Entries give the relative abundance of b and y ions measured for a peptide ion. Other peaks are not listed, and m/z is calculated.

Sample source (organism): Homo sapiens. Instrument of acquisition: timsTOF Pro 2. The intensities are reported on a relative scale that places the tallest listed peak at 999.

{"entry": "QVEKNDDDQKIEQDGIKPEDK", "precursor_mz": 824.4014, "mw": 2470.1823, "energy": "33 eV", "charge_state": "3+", "x": [1163.046, 1158.564, 1122.535, 1029.521, 993.966, 992.485, 944.396, 936.945, 843.384, 829.369, 821.918, 786.436, 764.404, 721.842, 700.375, 657.320, 616.330, 600.778, 488.235, 357.177, 262.140], "y": [598, 910, 330, 98, 330, 580, 500, 508, 571, 999, 437, 401, 580, 535, 384, 749, 214, 794, 303, 535, 562], "ion": ["b20++", "y10", "y19++", "y9", "y17++", "b17++", "b8", "y16++", "b14++", "b7", "y14++", "y7", "y13++", "b12++", "y12++", "b11++", "y5", "b10++", "y4", "b3", "y2"]}

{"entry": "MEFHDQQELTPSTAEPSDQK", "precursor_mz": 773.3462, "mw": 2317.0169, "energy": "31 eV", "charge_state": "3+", "x": [1443.621, 1273.627, 1259.536, 1160.543, 1158.488, 1059.495, 1045.404, 1029.474, 1022.434, 962.443, 916.362, 875.411, 872.878, 808.357, 788.303, 774.363, 765.868, 722.314, 703.326, 678.798, 660.245, 637.317, 630.272, 580.775, 579.748, 574.283, 545.218, 530.251, 523.206, 481.725, 477.230, 458.685, 275.171], "y": [38, 56, 145, 145, 71, 582, 87, 85, 80, 49, 150, 174, 150, 89, 40, 287, 172, 118, 114, 116, 114, 138, 657, 408, 152, 274, 85, 999, 317, 163, 78, 141, 156], "ion": ["b12", "y12", "b10", "y11", "b9", "y10", "b8", "y18++", "b18++", "y9", "b7", "y8", "b15++", "b14++", "b6", "y7", "y14++", "b12++", "y6", "b11++", "b5", "y12++", "b10++", "y11++", "b9++", "y5", "b4", "y10++", "b8++", "y9++", "y4", "b7++", "y2"]}

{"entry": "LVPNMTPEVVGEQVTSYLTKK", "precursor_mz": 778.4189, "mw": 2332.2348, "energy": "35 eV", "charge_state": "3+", "x": [1253.674, 1110.583, 1067.609, 1061.048, 1012.522, 981.507, 955.501, 939.551, 889.980, 882.439, 840.483, 839.457, 739.435, 726.409, 676.875, 656.344, 652.403, 627.340, 555.296, 534.308, 376.255, 213.160], "y": [336, 389, 359, 404, 625, 328, 275, 183, 999, 114, 610, 915, 404, 618, 526, 305, 198, 114, 427, 305, 557, 412], "ion": ["y11", "y20++", "y9", "y19++", "y18++", "b9", "y17++", "y8", "y16++", "b8", "y7", "y15++", "y6", "y13++", "y12++", "b6", "y5", "y11++", "b5", "y9++", "y3", "b2"]}

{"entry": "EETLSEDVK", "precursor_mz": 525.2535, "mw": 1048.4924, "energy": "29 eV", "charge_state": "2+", "x": [920.457, 804.326, 791.415, 690.367, 689.299, 577.283, 490.251, 473.224, 361.208, 360.140, 259.092, 246.181], "y": [211, 80, 872, 396, 312, 999, 298, 236, 229, 447, 185, 76], "ion": ["y8", "b7", "y7", "y6", "b6", "y5", "y4", "b4", "y3", "b3", "b2", "y2"]}

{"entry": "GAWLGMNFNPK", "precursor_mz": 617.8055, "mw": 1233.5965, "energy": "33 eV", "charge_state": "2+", "x": [1106.545, 991.445, 920.466, 877.403, 807.382, 750.360, 730.334, 619.320, 616.291, 505.277, 485.251, 428.229, 358.208, 315.145, 244.166], "y": [57, 119, 275, 96, 999, 207, 162, 104, 130, 155, 96, 134, 79, 343, 119], "ion": ["y9", "b9", "y8", "b8", "y7", "y6", "b7", "y5", "b6", "y4", "b5", "b4", "y3", "b3", "y2"]}

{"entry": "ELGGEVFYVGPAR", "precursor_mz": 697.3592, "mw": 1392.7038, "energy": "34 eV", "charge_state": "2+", "x": [1151.584, 1148.562, 1094.563, 1051.510, 1037.542, 994.488, 908.499, 895.420, 809.430, 732.356, 662.362, 585.288, 499.299, 486.219, 400.230, 357.177, 343.209, 243.134], "y": [452, 92, 126, 64, 335, 64, 712, 142, 896, 184, 999, 407, 541, 271, 815, 176, 134, 184], "ion": ["y11", "b11", "y10", "b10", "y9", "b9", "y8", "b8", "y7", "b7", "y6", "b6", "y5", "b5", "y4", "b4", "y3", "b2"]}

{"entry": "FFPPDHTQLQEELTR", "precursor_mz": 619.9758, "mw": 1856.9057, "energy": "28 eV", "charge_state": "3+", "x": [1369.671, 1254.644, 1016.537, 970.442, 888.479, 855.926, 842.404, 782.392, 775.394, 733.865, 685.339, 647.336, 627.826, 518.293, 388.201, 295.144, 276.167, 259.650], "y": [68, 98, 68, 140, 132, 130, 179, 999, 147, 140, 21, 336, 136, 179, 196, 285, 111, 219], "ion": ["y11", "y10", "y8", "b8", "y7", "y14++", "b14++", "y13++", "y6", "y12++", "y11++", "y5", "y10++", "y4", "y6++", "b2", "y2", "y4++"]}